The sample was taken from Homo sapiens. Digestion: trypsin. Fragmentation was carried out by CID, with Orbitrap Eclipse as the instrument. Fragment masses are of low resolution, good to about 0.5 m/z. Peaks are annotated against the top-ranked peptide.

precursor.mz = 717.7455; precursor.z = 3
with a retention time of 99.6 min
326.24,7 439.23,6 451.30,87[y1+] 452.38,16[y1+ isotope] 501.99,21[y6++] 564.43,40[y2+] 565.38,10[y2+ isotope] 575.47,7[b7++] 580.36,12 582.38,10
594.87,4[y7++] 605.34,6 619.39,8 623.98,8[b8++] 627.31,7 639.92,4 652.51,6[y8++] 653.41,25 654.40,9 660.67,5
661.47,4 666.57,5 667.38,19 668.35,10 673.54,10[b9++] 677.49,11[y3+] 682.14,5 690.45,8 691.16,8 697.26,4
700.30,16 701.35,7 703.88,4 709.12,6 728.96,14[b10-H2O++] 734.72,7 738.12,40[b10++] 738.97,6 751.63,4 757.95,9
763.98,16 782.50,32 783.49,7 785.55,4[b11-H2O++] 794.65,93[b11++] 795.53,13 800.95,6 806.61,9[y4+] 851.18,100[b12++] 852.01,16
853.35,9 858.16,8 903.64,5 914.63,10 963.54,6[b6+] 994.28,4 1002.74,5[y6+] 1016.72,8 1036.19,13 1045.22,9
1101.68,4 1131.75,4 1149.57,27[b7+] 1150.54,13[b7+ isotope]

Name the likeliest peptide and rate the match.
[TMTpro]-SLDLDDWPVELIK[TMTpro] - 0.99

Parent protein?
Arf-GAP with GTPase, ANK repeat and PH domain-containing protein 1 (AGAP1, Q9UPQ3), residues 663 to 675.

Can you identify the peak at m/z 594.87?
That's y7++ at m/z 594.87, in other words the last 7 residues (WPVELIK), charge 2+.